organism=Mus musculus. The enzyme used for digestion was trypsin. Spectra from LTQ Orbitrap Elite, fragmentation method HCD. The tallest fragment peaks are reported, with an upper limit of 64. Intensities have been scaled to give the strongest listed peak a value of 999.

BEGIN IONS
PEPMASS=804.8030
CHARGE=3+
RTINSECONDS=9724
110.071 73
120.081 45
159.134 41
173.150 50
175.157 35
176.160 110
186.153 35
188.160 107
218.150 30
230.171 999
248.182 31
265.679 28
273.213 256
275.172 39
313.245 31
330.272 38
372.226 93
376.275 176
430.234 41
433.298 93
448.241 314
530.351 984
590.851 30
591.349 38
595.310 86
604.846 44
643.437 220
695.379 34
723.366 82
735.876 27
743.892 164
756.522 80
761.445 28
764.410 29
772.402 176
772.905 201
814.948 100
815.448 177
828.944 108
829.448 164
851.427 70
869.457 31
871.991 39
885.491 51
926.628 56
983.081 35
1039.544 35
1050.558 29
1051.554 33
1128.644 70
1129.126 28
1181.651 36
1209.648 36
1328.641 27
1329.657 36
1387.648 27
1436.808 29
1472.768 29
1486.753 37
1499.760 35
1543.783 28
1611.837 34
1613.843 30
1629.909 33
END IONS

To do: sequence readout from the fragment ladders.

The precursor is at m/z 804.8030, its charge is 3+, and its neutral mass is 2411.387 Da.

y series, reading in from the C-terminus, initial value water plus a proton (19.018):
y1 376.275: +357.257 = K(+229.16)
y2 433.298: +57.023 = G
y3 530.351: +97.053 = P
y4 643.437: +113.086 = L/I
y5 756.522: +113.085 = L/I
y7 926.628: +170.106 = a gap that fits A + V, or G + L/I (order open)
Difference between MH+ and the last y ion: 1485.77 = an unresolved gap

b ions read from the N-terminal end; the starting point is a proton (1.007):
b(n) 448.241: +447.234 = a gap that fits A + M(+15.99), or M + S, after taking off the terminal +229.16 (order open)
b(n) 595.310: +147.069 = F
b(n) 723.366: +128.056 = Q
b(n) 851.427: +128.061 = Q
b(n) 1543.783: +692.356 = an unresolved gap

Given the precursor mass, the b ion at 851.427 and the y ion at 926.628 break bonds that are 635.35 apart: an unresolved gap
Given the precursor mass, the b ion at 1543.783 and the y ion at 926.628 break bonds that are 57.01 apart: G
Given the precursor mass, the b ion at 1543.783 and the y ion at 756.522 break bonds that are 113.10 apart: L/I

That gives [447.234 Da]FQQ[635.35 Da]GLLLPGK[TMT6plex]; these steps do not settle the rest. Each L may be isoleucine.

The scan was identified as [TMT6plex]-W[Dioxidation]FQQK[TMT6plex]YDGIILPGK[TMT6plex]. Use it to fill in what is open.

447.234 Da is [TMT6plex]-W[Dioxidation], whose residues add up to 447.232.
635.35 Da is K[TMT6plex]YD, whose residues add up to 635.348.
Calculated mass 2411.382 Da; observed 2411.387 Da.

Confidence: fairly high
Peak assignments:
- immonium F, 120.081
- cleaved tag, 230.171
- y3++, 265.679
- y1, 376.275
- y2, 433.298
- b1, 448.241
- y3, 530.351
- b2, 595.310
- b5++, 604.846
- y4, 643.437
- a3, 695.379
- b3, 723.366
- b7++, 743.892
- y5, 756.522
- b8++, 772.402
- b8++ isotope, 772.905
- b9++, 828.944
- b9++ isotope, 829.448
- b4, 851.427
- b10++, 885.491
- y7, 926.628
- y13++, 983.081
- b8, 1543.783